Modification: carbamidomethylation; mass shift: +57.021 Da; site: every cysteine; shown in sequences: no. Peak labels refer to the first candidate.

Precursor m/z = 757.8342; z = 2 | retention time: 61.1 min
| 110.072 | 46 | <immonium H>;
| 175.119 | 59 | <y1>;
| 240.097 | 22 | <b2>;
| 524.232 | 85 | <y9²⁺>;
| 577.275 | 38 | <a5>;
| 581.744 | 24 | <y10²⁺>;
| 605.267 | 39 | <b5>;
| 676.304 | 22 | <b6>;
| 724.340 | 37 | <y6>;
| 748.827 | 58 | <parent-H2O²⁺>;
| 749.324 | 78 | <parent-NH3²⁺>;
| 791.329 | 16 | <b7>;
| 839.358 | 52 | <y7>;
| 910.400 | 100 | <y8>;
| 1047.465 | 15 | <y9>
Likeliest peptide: (pyro)-QQLDHADNNSYAR (confidence 99%)
Modified residues: cyclisation to pyroglutamate on the N-terminus; Calculated mass: 1513.6546 Da; Share of listed intensity explained: 100%; Measured neutral mass: 1513.654 Da

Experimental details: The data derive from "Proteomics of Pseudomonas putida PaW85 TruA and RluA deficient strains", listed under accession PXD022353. Sampled organism(s): Pseudomonas putida KT2440. Sample details: strain: PaW85 (KT2440 isogenic); material: whole cells; genotype: truA deletion; medium: M9 glucose + casamino acids; time: mid-log phase. Proteolysis: trypsin. MS/MS acquired on LTQ Orbitrap XL.